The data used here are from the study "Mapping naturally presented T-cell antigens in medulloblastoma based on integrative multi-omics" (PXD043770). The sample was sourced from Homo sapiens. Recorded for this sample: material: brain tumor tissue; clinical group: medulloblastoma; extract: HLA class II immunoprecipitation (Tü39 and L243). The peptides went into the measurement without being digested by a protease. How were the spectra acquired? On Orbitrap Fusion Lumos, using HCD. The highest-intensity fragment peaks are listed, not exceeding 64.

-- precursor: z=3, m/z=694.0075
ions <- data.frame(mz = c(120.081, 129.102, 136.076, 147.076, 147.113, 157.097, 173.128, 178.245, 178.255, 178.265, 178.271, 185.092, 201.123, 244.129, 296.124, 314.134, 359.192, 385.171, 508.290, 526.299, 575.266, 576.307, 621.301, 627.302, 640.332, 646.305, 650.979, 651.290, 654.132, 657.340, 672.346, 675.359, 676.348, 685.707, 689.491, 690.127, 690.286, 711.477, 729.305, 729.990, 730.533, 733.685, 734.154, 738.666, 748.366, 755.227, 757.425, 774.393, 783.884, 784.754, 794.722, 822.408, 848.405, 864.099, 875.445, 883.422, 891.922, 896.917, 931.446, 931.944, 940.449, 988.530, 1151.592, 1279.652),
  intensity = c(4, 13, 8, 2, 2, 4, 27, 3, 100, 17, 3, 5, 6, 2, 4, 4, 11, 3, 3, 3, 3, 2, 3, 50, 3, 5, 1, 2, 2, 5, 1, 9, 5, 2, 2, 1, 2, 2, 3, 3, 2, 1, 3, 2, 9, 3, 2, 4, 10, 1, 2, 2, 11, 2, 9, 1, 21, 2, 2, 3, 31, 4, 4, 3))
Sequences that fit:
- SLPSEASEQYLTKASEPDK (99%)
Chemical formula: C89H142N22O35 | Monoisotopic mass: 2079.0008 Da | Explained intensity: 54% | Cleavages seen: 14 of 18 | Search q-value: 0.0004 | Protein match: Neuronal cell adhesion molecule (NRCAM, Q92823) | Protein's organism: Homo sapiens | Order taken from the database: S1-L2, S7-E8, S15-E16, P17-D18
What each peak is:
| m/z | ion |
|---|---|
| 129.102 | y1-H2O |
| 136.076 | immonium Y |
| 147.113 | y1 |
| 173.128 | a2 |
| 201.123 | b2 |
| 244.129 | y2-H2O |
| 296.124 | int PSE-H2O |
| 314.134 | int PSE |
| 359.192 | y3 |
| 385.171 | int PSEA |
| 575.266 | y5 |
| 627.302 | y17(3+) |
| 640.332 | y11(2+) |
| 646.305 | y6 |
| 748.366 | y13(2+) |
| 774.393 | y7 |
| 783.884 | y14(2+) |
| 848.405 | y15(2+) |
| 875.445 | y8 |
| 891.922 | y16(2+) |
| 931.446 | y17-H2O(2+) |
| 931.944 | y17-NH3(2+) |
| 940.449 | y17(2+) |
| 988.530 | y9 |
| 1151.592 | y10 |
| 1279.652 | y11 |